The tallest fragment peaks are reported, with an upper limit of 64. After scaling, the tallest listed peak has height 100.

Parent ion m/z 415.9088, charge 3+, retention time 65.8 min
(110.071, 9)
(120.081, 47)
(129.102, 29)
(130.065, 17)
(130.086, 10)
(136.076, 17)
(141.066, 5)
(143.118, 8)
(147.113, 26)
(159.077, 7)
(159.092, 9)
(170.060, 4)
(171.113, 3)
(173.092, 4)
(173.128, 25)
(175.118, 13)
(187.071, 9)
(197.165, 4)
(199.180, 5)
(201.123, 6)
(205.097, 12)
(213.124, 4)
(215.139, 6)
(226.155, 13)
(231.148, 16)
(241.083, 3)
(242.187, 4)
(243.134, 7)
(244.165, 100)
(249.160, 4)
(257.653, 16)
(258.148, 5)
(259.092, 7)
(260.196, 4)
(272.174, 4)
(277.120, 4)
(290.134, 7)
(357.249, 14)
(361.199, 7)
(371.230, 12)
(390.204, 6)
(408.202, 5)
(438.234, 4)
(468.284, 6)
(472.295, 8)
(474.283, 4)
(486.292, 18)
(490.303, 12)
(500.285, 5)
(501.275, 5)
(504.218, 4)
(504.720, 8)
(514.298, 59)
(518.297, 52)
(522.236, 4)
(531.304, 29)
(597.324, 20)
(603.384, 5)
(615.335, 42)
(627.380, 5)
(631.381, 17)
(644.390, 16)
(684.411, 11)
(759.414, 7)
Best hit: KIEFIEELPK - firm
Molecular formula: C59H96N12O17 | Matched intensity: 55% | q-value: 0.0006 | From protein: Acyl-coenzyme A synthetase ACSM3, mitochondrial (Acsm3, Q6SKG1) | Residues: 552-561 | Organism: Rattus norvegicus
Ion assignments:
(110.071, 9) (unassigned)
(120.081, 47) (immonium F)
(129.102, 29) (y1-H2O)
(130.065, 17) (unassigned)
(130.086, 10) (y1-NH3)
(136.076, 17) (unassigned)
(141.066, 5) (unassigned)
(143.118, 8) (unassigned)
(147.113, 26) (y1)
(159.077, 7) (unassigned)
(159.092, 9) (unassigned)
(170.060, 4) (unassigned)
(171.113, 3) (unassigned)
(173.092, 4) (unassigned)
(173.128, 25) (unassigned)
(175.118, 13) (unassigned)
(187.071, 9) (unassigned)
(197.165, 4) (unassigned)
(199.180, 5) (unassigned)
(201.123, 6) (unassigned)
(205.097, 12) (unassigned)
(213.124, 4) (unassigned)
(215.139, 6) (int(IE-CO))
(226.155, 13) (y2-H2O)
(231.148, 16) (unassigned)
(241.083, 3) (int(EE-H2O))
(242.187, 4) (b2)
(243.134, 7) (int(IE))
(244.165, 100) (y2)
(249.160, 4) (unassigned)
(257.653, 16) (unassigned)
(258.148, 5) (unassigned)
(259.092, 7) (int(EE))
(260.196, 4) (unassigned)
(272.174, 4) (unassigned)
(277.120, 4) (int(EF))
(290.134, 7) (unassigned)
(357.249, 14) (y3)
(361.199, 7) (unassigned)
(371.230, 12) (b3)
(390.204, 6) (int(IEF))
(408.202, 5) (unassigned)
(438.234, 4) (unassigned)
(468.284, 6) (y4-H2O)
(472.295, 8) (unassigned)
(474.283, 4) (unassigned)
(486.292, 18) (y4)
(490.303, 12) (a4)
(500.285, 5) (b4-H2O)
(501.275, 5) (b4-NH3)
(504.218, 4) (unassigned)
(504.720, 8) (unassigned)
(514.298, 59) (unassigned)
(518.297, 52) (b4)
(522.236, 4) (unassigned)
(531.304, 29) (unassigned)
(597.324, 20) (y5-H2O)
(603.384, 5) (a5)
(615.335, 42) (y5)
(627.380, 5) (unassigned)
(631.381, 17) (b5)
(644.390, 16) (unassigned)
(684.411, 11) (unassigned)
(759.414, 7) (unassigned)

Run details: Taxonomy: Rattus norvegicus. Protein digestion was performed with trypsin. Data were collected with HCD fragmentation on Orbitrap Exploris 480.